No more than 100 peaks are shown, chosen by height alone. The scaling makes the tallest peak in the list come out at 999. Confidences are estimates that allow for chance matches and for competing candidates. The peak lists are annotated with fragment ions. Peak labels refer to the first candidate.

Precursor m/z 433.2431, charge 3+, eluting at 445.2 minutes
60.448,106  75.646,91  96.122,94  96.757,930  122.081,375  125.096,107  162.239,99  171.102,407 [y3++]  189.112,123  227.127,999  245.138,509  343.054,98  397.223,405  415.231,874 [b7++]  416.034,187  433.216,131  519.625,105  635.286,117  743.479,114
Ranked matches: {"GKDRKPFQHGK": 0.60, "something unlisted": 0.40}

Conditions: Taxon: Trichoplax sp. H2. The protease here was trypsin. Recorded with HCD fragmentation (instrument: Q Exactive).